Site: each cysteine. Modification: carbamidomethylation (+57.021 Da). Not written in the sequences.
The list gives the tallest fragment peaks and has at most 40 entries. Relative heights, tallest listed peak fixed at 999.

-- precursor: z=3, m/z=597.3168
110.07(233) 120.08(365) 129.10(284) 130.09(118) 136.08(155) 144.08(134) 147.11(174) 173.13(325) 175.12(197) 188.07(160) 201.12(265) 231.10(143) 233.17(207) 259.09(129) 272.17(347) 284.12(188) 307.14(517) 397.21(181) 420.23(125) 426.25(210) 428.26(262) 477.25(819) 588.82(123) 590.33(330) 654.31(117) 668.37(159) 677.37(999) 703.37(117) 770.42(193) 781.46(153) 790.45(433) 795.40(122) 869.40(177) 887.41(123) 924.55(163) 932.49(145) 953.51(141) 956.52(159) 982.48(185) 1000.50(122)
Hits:
- EEVDKAASGLLSIGLCK 99%
Modified residues: only the fixed ones
Formula: C76H132N20O27S
Precursor mass error: -0.3 ppm
Share of listed intensity explained: 57%
Source protein: Medium-chain acyl-CoA ligase ACSF2, mitochondrial (ACSF2, Q96CM8)
Protein positions: 107-123
Protein's organism: Homo sapiens
Residues whose order the peaks leave open: V3-G9
Fragment annotation:
- 129.10: y1-H2O+
- 130.09: y1-NH3+
- 147.11: y1+
- 173.13: int LS-CO
- 201.12: int LS
- 231.10: a2+
- 259.09: b2+
- 307.14: y2+
- 420.23: y3+
- 477.25: y4+
- 590.33: y5+
- 654.31: b6-H2O+
- 677.37: y6+
- 790.45: y7+
- 869.40: b9-H2O+
- 887.41: b9+
- 982.48: b10-H2O+
- 1000.50: b10+

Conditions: The sample material stems from Homo sapiens. Recorded for this sample: material: kidney tissue; method: LC-MS/MS, Q Exactive HF. For digestion, trypsin was used. Frag. method: HCD.